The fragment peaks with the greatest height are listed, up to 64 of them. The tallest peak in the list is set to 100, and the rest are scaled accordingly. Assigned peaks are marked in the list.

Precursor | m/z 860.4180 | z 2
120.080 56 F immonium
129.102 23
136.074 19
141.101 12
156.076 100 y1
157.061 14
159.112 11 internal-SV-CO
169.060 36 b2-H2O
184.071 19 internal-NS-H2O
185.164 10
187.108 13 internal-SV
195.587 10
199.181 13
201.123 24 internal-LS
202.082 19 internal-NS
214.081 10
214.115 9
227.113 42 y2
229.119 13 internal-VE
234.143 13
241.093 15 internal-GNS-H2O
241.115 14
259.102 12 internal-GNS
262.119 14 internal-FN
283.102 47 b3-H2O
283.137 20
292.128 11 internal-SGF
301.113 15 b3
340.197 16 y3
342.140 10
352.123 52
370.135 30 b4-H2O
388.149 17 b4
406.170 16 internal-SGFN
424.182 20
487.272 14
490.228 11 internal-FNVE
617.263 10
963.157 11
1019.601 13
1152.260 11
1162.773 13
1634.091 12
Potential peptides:
- EGNSVLSGFNVEFLAH: 0.90
Monoisotopic mass: 1718.8264 Da
Backbone bonds with an ion: 5 of 15
Measured neutral mass: 1718.821 Da
Specificity: one end was not made by the enzyme

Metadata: Proteins were proteolysed with trypsin. Ions fragmented via HCD.